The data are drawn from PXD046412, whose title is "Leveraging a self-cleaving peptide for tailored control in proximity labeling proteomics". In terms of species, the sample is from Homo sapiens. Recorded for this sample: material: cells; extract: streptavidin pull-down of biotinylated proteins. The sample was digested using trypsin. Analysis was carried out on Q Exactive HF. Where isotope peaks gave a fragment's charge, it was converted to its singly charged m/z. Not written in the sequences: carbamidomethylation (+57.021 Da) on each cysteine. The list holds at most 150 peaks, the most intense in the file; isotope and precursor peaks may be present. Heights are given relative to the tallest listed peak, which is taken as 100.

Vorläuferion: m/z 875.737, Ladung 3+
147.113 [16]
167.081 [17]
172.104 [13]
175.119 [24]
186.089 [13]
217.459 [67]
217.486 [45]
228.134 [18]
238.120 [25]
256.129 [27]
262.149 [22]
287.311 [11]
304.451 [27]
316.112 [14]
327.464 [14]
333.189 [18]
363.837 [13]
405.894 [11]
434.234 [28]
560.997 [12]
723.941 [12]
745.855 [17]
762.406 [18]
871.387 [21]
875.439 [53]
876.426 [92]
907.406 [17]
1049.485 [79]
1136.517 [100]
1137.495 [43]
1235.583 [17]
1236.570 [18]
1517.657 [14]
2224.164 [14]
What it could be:
1. VTTEEFEAPMPSAVSGDDSQLTASR (90%)
Formula: C109H173N29O44S
Calculated monoisotopic mass: 2624.1912 Da
Bonds covered: 10 of 24
Fragment assignments:
  175.119 y1+
  238.120 PSA-H2O internal
  256.129 PSA internal
  262.149 y2+
  333.189 y3+
  434.234 y4+
  745.855 y15++
  762.406 y7+
  907.406 b8+
  1049.485 y10+
  1136.517 y11+
  1235.583 y12+